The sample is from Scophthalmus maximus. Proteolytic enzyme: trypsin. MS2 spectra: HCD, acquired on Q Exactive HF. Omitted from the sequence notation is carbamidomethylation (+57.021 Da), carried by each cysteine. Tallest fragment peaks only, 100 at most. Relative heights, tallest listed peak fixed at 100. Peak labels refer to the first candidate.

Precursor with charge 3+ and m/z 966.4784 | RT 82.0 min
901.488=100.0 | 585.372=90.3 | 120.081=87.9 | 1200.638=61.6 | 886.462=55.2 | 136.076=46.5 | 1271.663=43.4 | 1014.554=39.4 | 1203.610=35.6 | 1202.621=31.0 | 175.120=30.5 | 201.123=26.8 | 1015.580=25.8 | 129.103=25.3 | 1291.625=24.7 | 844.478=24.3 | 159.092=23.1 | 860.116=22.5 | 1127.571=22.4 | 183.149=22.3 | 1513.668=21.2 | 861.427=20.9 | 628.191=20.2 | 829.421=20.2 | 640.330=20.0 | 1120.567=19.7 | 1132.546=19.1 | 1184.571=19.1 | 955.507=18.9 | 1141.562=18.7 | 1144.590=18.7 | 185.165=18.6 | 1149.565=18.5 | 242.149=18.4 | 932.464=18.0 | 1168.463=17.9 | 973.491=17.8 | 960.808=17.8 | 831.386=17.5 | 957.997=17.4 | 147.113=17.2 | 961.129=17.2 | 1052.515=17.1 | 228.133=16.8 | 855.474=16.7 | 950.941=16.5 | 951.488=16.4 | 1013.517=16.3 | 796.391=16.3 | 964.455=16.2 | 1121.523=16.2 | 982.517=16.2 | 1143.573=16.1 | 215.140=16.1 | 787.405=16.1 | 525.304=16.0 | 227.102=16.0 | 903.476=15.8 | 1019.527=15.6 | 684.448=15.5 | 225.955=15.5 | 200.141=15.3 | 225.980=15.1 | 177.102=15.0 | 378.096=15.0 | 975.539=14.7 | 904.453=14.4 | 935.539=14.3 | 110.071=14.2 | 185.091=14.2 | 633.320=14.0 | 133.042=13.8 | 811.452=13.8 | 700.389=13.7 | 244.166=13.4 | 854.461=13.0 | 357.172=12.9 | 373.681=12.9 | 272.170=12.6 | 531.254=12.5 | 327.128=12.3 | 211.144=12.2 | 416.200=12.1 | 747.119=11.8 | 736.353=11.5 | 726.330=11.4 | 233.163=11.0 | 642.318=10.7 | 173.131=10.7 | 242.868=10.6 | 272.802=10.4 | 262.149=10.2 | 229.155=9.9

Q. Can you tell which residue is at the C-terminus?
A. R, arginine.

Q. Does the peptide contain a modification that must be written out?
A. Yes. The peptide carries the following: oxidation on M11.

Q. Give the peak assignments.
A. imm F = 120.08 | imm C(cam) = 133.04 | imm Y = 136.08 | y1 = 175.12 | b2 = 185.09 | internal LAG = 242.15 | internal M(+15.99)DD = 378.10 | b5 = 525.30 | y5 = 585.37 | b6 = 640.33 | y6 = 684.45 | b7 = 787.41 | y7 = 844.48 | b8 = 886.46 | y8 = 901.49 | b9-H2O = 955.51 | p-NH3 3+ = 960.81 | b9 = 973.49 | y11 = 1200.64 | y12 = 1271.66 | y23-H2O 2+ = 1291.63 | b13 = 1513.67

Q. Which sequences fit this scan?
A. SPIQVDFVSYM(+15.99)DDLAGEIGCVPSLLR [0.99]

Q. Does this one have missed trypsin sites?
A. No.